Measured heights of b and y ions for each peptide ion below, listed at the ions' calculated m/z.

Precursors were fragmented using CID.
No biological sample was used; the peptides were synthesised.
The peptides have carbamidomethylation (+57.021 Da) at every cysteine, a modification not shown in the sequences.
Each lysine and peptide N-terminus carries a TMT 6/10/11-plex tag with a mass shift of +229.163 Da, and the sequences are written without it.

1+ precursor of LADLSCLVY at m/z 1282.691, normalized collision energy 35
- 414.29,40 "b2+"
- 529.32,390 "b3+"
- 642.40,170 "b4+"
- 729.43,180 "b5+"
- 889.47,420 "b6+"
- 1002.55,829 "b7+"
- 1101.62,999 "b8+"

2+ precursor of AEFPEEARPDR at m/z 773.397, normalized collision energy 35
- 301.21,30 "b1+"
- 372.19,10 "y6++"
- 387.20,40 "y3+"
- 430.25,130 "b2+"
- 485.24,20 "y8++"
- 543.30,20 "y4+"
- 558.78,30 "y9++"
- 577.32,90 "b3+"
- 580.30,30 "b8++"
- 614.34,60 "y5+"
- 628.83,10 "b9++"
- 674.37,20 "b4+"
- 686.34,999 "b10++"
- 743.38,400 "y6+"
- 803.41,130 "b5+"
- 932.46,250 "b6+"
- 969.47,40 "y8+"
- 1003.49,30 "b7+"
- 1116.54,60 "y9+"
- 1159.59,110 "b8+"
- 1371.67,689 "b10+"

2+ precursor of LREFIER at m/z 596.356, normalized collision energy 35
- 175.12,170 "y1+"
- 304.16,10 "y2+"
- 343.25,20 "b1+"
- 388.24,30 "b4++"
- 417.25,10 "y3+"
- 425.23,20 "y6++"
- 444.78,50 "b5++"
- 499.36,120 "b2+"
- 509.30,300 "b6++"
- 564.31,280 "y4+"
- 628.40,120 "b3+"
- 693.36,110 "y5+"
- 775.47,20 "b4+"
- 849.46,20 "y6+"
- 888.55,70 "b5+"
- 1017.59,999 "b6+"

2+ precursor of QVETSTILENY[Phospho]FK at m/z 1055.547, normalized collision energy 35
- 358.23,260 "b1+"
- 376.28,440 "y1+"
- 457.30,240 "b2+"
- 523.34,220 "y2+"
- 586.34,480 "b3+"
- 618.32,20 "y7++"
- 687.39,400 "b4+"
- 762.88,20 "y10++"
- 766.37,230 "y3+"
- 774.42,200 "b5+"
- 827.40,80 "y11++"
- 875.47,410 "b6+"
- 876.94,40 "y12++"
- 880.42,699 "y4+"
- 988.55,969 "b7+"
- 1009.46,230 "y5+"
- 1101.64,579 "b8+"
- 1122.54,999 "y6+"
- 1230.68,470 "b9+"
- 1235.63,340 "y7+"
- 1336.68,240 "y8+"
- 1344.72,150 "b10+"
- 1423.71,290 "y9+"
- 1524.75,360 "y10+"
- 1587.75,140 "b11+"
- 1653.80,90 "y11+"
- 1734.82,250 "b12+"
- 1752.87,200 "y12+"

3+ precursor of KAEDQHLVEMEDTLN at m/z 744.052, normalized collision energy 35
- 451.77,400 "b4++"
- 515.80,50 "b5++"
- 584.33,250 "b6++"
- 587.43,50 "b1+"
- 640.87,449 "b7++"
- 658.47,150 "b2+"
- 690.41,999 "b8++"
- 722.30,150 "y6+"
- 754.93,300 "b9++"
- 786.85,50 "y13++"
- 820.45,300 "b10++"
- 851.35,50 "y7+"
- 884.97,250 "b11++"
- 902.53,50 "b4+"
- 942.48,500 "b12++"
- 993.01,250 "b13++"
- 1049.55,100 "b14++"

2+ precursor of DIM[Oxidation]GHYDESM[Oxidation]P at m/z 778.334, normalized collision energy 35
- 345.20,23 "b1+"
- 400.20,12 "b5++"
- 458.28,12 "b2+"
- 479.18,12 "y4+"
- 481.73,12 "b6++"
- 539.25,93 "b7++"
- 594.21,12 "y5+"
- 603.77,197 "b8++"
- 605.32,35 "b3+"
- 606.24,35 "y10++"
- 647.28,267 "b9++"
- 662.34,12 "b4+"
- 720.80,999 "b10++"
- 757.27,58 "y6+"
- 799.40,70 "b5+"
- 951.35,12 "y8+"
- 962.46,70 "b6+"
- 1077.49,58 "b7+"
- 1206.53,58 "b8+"
- 1211.47,23 "y10+"
- 1293.56,23 "b9+"

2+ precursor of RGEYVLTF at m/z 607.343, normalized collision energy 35
- 267.13,220 "y2+"
- 368.20,90 "b4++"
- 380.22,20 "y3+"
- 386.27,30 "b1+"
- 417.74,290 "b5++"
- 443.29,50 "b2+"
- 474.28,999 "b6++"
- 524.80,899 "b7++"
- 572.34,90 "b3+"
- 735.40,70 "b4+"
- 834.47,290 "b5+"
- 947.55,500 "b6+"
- 1048.60,50 "b7+"

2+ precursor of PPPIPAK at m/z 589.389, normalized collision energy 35
- 327.22,40 "b1+"
- 376.28,190 "y1+"
- 377.75,50 "y5++"
- 424.28,20 "b2+"
- 426.28,150 "y6++"
- 447.31,30 "y2+"
- 544.37,899 "y3+"
- 634.41,380 "b4+"
- 657.45,50 "y4+"
- 754.50,290 "y5+"
- 802.50,80 "b6+"
- 851.56,999 "y6+"

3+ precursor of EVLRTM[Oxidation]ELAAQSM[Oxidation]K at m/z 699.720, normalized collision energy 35
- 610.34,500 "y3+"
- 644.86,500 "b9++"
- 680.38,999 "b10++"
- 744.41,999 "b11++"

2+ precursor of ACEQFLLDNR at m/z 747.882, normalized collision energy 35
- 289.16,480 "y2+"
- 301.21,40 "b1+"
- 404.19,20 "y3+"
- 461.24,50 "b2+"
- 517.27,30 "y4+"
- 590.28,130 "b3+"
- 630.36,40 "y5+"
- 718.34,150 "b4+"
- 777.43,50 "y6+"
- 865.41,190 "b5+"
- 905.48,90 "y7+"
- 978.49,220 "b6+"
- 1034.53,40 "y8+"
- 1091.58,140 "b7+"
- 1194.56,70 "y9+"
- 1206.60,999 "b8+"
- 1320.65,50 "b9+"

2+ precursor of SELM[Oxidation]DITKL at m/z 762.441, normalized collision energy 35
- 446.24,250 "b2+"
- 590.41,250 "y3+"
- 696.89,999 "b8++"
- 703.49,999 "y4+"
- 706.36,250 "b4+"
- 821.39,749 "b5+"

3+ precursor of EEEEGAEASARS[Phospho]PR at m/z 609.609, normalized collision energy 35
- 175.12,30 "y1+"
- 272.17,999 "y2+"
- 359.21,20 "b1+"
- 377.17,20 "y6++"
- 412.69,60 "y7++"
- 439.17,20 "y3+"
- 477.21,20 "y8++"
- 488.26,40 "b2+"
- 541.24,40 "y10++"
- 595.27,20 "y4+"
- 617.30,60 "b3+"
- 666.31,30 "y5+"
- 670.29,10 "y12++"
- 694.83,90 "b11++"
- 734.81,10 "y13++"
- 746.34,100 "b4+"
- 753.34,60 "y6+"
- 778.33,719 "b12++"
- 803.36,90 "b5+"
- 824.38,40 "y7+"
- 874.40,80 "b6+"
- 1003.44,110 "b7+"
- 1074.48,20 "b8+"